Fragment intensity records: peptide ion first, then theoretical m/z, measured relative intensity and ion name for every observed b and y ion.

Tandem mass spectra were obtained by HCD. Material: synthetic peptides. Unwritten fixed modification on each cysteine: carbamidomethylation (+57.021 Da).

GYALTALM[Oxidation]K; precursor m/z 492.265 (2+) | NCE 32
147.113 6.1 y1
221.092 100.0 b2
290.162 1.3 y5(2+)
292.129 65.7 b3
294.148 30.3 y2
346.704 2.1 y6(2+)
382.223 0.3 y7(2+)
405.213 2.0 b4
407.232 16.7 y3
463.754 0.4 y8(2+)
478.269 21.7 y4
506.261 1.0 b5
577.298 0.3 b6
579.317 59.0 y5
692.401 32.9 y6
763.438 42.0 y7

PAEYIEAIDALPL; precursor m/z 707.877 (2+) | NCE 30
132.102 0.8 y1
169.097 1.0 b2
229.155 100.0 y2
298.140 4.2 b3
342.239 1.4 y3
461.203 7.2 b4
574.287 5.8 b5
703.330 6.1 b6
774.367 11.8 b7
887.451 4.0 b8
1002.478 7.0 b9
1073.515 6.2 b10
1186.599 0.8 b11

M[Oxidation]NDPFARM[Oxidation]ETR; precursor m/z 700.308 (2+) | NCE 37
175.119 31.6 y1
262.086 9.1 b2
276.167 100.0 y2
377.113 8.9 b3
405.209 7.0 y3
512.256 77.6 y8(2+)
552.245 2.9 y4
626.791 2.7 y10(2+)

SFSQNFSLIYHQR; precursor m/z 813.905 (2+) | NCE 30
175.119 18.2 y1
235.108 34.6 b2
303.178 28.4 y2
322.140 13.7 b3
440.236 53.5 y3
564.241 3.9 b5
589.309 4.6 y9(2+)
603.300 91.2 y4
696.855 28.1 y11(2+)
711.310 5.1 b6
716.384 62.9 y5
770.389 5.6 y12(2+)
829.468 46.8 y6
911.426 7.0 b8
916.500 100.0 y7
1063.568 66.4 y8
1177.611 69.0 y9
1305.670 13.9 y10
1392.702 12.9 y11

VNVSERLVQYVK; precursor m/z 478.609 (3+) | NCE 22
147.113 5.0 y1
214.119 30.6 b2
246.181 0.6 y2
313.187 5.0 b3
399.727 1.2 b7(2+)
409.245 1.1 y3
453.282 2.3 y7(2+)
513.291 0.5 b9(2+)
517.803 12.0 y8(2+)
537.303 4.1 y4
561.319 52.7 y9(2+)
594.822 1.5 b10(2+)
610.854 100.0 y10(2+)
636.372 1.9 y5
667.875 86.0 y11(2+)
749.456 0.5 y6
1188.637 0.5 b10

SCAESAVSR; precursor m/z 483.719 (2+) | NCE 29
175.119 11.3 y1
248.070 36.5 b2
262.151 6.1 y2
319.107 10.3 b3
361.219 7.7 y3
432.257 9.0 y4
440.203 12.6 y8(2+)
448.150 5.7 b4
519.289 47.6 y5
648.331 54.0 y6
719.368 100.0 y7

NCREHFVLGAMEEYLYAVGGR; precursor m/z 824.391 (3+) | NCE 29
175.119 17.1 y1
289.162 25.6 y3
349.145 22.8 b5(2+)
388.230 14.1 y4
422.680 100.0 b6(2+)
459.267 26.9 y5
472.214 82.7 b7(2+)
528.756 34.5 b8(2+)
557.267 61.2 b9(2+)
592.785 84.7 b10(2+)
622.331 77.9 y6
658.305 31.5 b11(2+)
697.283 16.3 b5
722.827 35.3 b12(2+)
735.415 42.6 y7
787.348 66.3 b13(2+)
844.352 21.8 b6
868.880 28.7 b14(2+)
898.478 61.1 y8
925.422 19.0 b15(2+)
943.420 23.0 b7
1027.521 57.6 y9
1056.504 16.1 b8
1113.526 16.1 b9
1156.563 60.5 y10
1184.563 18.6 b10
1287.604 41.4 y11
1528.746 21.7 y14

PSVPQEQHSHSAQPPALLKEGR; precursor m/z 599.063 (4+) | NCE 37
175.119 29.0 y1
185.092 67.8 b2
232.140 22.2 y2
284.160 10.8 b3
361.183 13.5 y3
442.272 31.2 y8(2+)
471.888 9.0 b13(3+)
489.278 33.5 y4
490.798 83.2 y9(2+)
602.362 24.8 y5
643.300 9.9 b12(2+)
702.391 9.6 y13(2+)
707.329 24.6 b13(2+)
715.446 26.4 y6
786.483 21.4 y7
883.536 81.7 y8
980.589 100.0 y9
1179.684 8.3 y11

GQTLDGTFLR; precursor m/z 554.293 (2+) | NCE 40
175.119 32.0 y1
186.087 48.2 b2
287.135 15.3 b3
288.203 7.9 y2
400.219 0.5 b4
435.271 8.2 y3
536.319 6.3 y4
593.341 100.0 y5
708.367 82.5 y6
821.452 35.5 y7
922.499 46.5 y8